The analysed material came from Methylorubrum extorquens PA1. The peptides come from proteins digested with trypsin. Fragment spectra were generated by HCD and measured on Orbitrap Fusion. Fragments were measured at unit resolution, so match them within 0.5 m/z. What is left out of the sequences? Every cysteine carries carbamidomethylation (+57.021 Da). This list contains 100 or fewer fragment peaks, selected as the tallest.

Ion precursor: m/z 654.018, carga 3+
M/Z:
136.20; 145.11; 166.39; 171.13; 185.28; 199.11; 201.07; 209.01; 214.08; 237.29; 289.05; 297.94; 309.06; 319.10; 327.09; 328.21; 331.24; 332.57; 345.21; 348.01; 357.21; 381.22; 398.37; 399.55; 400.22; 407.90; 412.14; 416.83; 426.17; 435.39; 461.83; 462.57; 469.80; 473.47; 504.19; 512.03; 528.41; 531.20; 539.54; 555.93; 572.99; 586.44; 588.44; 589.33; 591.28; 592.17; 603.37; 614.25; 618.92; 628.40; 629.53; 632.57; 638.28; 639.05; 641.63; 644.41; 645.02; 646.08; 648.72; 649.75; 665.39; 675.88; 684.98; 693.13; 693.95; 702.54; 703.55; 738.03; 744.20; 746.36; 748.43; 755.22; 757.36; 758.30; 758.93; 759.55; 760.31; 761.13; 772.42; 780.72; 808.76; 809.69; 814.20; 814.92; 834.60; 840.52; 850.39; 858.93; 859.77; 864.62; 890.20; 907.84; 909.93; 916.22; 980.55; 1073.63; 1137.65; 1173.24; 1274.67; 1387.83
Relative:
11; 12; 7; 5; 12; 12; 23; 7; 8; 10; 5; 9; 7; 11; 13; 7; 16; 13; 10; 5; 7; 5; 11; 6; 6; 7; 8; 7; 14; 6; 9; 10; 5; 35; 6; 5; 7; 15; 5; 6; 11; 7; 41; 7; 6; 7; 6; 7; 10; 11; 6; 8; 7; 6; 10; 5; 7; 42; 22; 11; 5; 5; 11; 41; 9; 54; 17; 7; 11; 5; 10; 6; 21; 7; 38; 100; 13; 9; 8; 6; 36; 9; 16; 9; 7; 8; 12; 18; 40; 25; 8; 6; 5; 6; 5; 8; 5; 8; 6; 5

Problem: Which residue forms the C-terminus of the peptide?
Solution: Arginine, symbol R.

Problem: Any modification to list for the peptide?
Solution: No, there is none to report.

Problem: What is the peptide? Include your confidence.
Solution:
1. SGVTVILDDDISVLSDRR, secure, 99%

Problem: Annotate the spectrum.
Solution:
y2	331.24
y7 2+	416.83
y8 2+	473.47
y9 2+	531.20
y10 2+	588.44
y11 2+	646.08
y12 2+	702.54
y13 2+	758.93
y14 2+	808.76
y15 2+	858.93
b2	145.11
b4	345.21
y5-H2O	628.40
b4-H2O	327.09
b5-H2O	426.17
y5-H2O isotope	629.53

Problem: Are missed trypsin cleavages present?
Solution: Yes; the enzyme missed 1, after R17.

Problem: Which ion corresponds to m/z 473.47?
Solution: m/z 473.47 is identified as y8 2+, representing the last 8 residues (ISVLSDRR), charge 2+.